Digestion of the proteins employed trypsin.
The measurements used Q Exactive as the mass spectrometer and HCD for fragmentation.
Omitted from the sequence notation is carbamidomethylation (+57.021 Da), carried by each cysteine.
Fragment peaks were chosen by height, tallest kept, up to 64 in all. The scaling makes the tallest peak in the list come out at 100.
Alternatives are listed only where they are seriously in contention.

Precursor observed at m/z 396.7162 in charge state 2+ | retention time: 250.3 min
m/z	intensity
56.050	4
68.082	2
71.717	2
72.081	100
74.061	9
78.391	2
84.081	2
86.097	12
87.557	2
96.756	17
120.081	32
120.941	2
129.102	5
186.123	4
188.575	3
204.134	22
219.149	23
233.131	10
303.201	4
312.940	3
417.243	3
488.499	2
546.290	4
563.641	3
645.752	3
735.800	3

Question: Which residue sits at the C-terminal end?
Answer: Lysine (K).

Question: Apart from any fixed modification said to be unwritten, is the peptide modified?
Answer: No modifications to list.

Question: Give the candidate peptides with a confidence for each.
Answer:
  VFENVGK: 0.99

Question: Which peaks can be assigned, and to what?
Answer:
Imm-V 72.081
Imm-K-NH3 84.081
Imm-F 120.081
y1-H2O 129.102
y2-H2O 186.123
y2 204.134
a2 219.149
y3 303.201
y4 417.243
y5 546.290

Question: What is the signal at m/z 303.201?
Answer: Peak at m/z 303.201, assigned y3: the last 3 residues (VGK), charge 1+.

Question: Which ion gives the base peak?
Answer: Ion: Imm-V. m/z: 72.081. Corresponds to the immonium ion of valine.

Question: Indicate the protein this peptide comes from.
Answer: Catalase (TRIADDRAFT_63434, B3SC13, Trichoplax adhaerens), residues 97 to 103.

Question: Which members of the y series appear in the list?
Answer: y2, y3, y4 and y5.